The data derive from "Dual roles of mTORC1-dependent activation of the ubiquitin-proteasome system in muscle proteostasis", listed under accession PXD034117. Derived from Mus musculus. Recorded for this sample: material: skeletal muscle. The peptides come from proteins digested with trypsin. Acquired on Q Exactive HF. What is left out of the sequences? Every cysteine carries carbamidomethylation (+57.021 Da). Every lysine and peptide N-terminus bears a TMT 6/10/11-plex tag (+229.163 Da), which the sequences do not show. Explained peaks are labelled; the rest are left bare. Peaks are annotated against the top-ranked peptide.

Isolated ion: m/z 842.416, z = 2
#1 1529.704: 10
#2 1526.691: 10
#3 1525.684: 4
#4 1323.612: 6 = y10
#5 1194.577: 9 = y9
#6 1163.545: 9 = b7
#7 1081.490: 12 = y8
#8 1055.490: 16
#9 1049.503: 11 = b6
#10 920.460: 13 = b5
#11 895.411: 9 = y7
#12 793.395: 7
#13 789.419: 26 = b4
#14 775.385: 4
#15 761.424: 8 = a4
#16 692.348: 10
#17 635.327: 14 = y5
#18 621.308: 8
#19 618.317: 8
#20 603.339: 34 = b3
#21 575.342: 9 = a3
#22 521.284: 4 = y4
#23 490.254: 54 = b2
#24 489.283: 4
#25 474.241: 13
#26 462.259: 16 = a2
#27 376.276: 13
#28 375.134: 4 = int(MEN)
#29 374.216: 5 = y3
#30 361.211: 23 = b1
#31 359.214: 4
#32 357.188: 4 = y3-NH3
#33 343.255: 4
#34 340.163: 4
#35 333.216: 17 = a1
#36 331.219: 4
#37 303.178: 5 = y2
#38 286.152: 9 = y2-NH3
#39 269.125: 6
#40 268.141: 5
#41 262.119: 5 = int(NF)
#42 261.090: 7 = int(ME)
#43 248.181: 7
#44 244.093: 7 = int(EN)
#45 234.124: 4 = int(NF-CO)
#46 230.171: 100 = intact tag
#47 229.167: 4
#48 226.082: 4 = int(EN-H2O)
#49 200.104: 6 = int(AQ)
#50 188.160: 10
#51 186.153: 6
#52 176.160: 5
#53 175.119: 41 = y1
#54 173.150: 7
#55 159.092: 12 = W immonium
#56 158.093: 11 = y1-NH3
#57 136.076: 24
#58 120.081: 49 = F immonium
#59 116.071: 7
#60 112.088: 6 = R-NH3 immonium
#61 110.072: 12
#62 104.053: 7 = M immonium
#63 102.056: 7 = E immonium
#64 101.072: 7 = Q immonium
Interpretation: MEIWMENFAQR [99%]
Modified residues: only the fixed ones; Chemical formula: C72[13C]4H115N18[15N]O20S2; Monoisotopic mass: 1682.8112 Da; Intensity explained: 73%; Neutral mass: 1682.817 Da